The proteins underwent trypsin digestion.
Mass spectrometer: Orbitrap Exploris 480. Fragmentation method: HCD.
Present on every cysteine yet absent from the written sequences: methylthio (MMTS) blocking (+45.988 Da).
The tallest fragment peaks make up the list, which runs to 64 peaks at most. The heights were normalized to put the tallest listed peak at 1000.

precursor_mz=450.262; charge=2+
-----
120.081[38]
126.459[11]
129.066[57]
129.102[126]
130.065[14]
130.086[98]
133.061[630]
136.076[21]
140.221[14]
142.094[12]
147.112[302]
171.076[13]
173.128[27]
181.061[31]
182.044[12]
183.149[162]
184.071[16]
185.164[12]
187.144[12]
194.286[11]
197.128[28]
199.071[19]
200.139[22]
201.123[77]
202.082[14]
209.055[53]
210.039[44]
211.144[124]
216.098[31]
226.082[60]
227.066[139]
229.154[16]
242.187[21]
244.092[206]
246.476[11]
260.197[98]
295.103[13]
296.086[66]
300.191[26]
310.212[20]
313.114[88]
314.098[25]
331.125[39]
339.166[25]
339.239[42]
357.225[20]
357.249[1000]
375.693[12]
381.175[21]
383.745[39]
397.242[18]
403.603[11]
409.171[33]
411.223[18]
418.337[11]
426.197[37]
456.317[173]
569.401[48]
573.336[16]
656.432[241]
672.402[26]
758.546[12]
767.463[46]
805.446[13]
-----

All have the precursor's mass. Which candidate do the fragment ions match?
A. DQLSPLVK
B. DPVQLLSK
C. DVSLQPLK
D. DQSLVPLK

D. Matched b and y ions stand at 4 for A, 1 for B, 3 for C and 8 for D.

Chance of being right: 0.99
Peak labels:
- y1+, 147.11
- y2+, 260.20
- y3+, 357.25
- y4+, 456.32
- y5+, 569.40
- y6+, 656.43
- b2+, 244.09
- b3+, 331.13
- y1-H2O+, 129.10
- y1-NH3+, 130.09
- y2-H2O+, 242.19
- y3-H2O+, 339.24
- y7-NH3+, 767.46
- y7-H2O++, 383.75
- b2-H2O+, 226.08
- b2-NH3+, 227.07
- b3-H2O+, 313.11
- b3-NH3+, 314.10
- b4-H2O+, 426.20
- a2+, 216.10
- internal-SL-CO, 173.13
- internal-PL-CO, 183.15
- internal-VP, 197.13
- internal-SL, 201.12
- internal-PL, 211.14
- internal-SLV, 300.19
- internal-LVP, 310.21
- internal-SLVP, 397.24